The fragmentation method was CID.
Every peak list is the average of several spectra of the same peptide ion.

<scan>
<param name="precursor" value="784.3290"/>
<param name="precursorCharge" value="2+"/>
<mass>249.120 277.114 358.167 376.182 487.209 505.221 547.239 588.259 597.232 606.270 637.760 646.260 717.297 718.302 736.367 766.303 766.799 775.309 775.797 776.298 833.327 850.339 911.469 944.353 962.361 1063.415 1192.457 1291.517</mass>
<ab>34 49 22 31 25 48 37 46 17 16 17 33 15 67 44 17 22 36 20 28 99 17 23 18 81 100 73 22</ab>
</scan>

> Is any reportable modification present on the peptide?
No, none to report.

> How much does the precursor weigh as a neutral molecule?
Result 1566.643 Da; calc: (m/z − 1.00728) × 2.

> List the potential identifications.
{"EFVETEDGNDEQR": "firm, 99%"}

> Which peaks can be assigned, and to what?
y4 (547.239) | y6 +GN (718.302) | y7 +D (833.327) | y8 +E (962.361) | y9 +T (1063.415) | y10 +E (1192.457) | y11 +V (1291.517) | y11²⁺ (646.260) | b2 +EF (277.114) | b3 +V (376.182) | b4 +E (505.221) | b5 +T (606.270) | b7 +ED (850.339) | y8-H2O (944.353) | y11-NH3²⁺ (637.760) | b3-H2O (358.167) | b4-H2O (487.209) | b5-H2O (588.259) | b6-H2O (717.297) | a2 (249.120) | precursor-H2O²⁺ (775.309) | precursor-NH3²⁺ (775.797) | precursor-NH3²⁺ M+1 (776.298)

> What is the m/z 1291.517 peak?
Ion: y11. m/z: 1291.517. Corresponds to the last 11 residues (VETEDGNDEQR), charge 1+.

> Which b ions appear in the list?
b2, b3, b4, b5 and b7.

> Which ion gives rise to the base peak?
At m/z 1063.415 the ion is y9, which denotes the last 9 residues (TEDGNDEQR), charge 1+.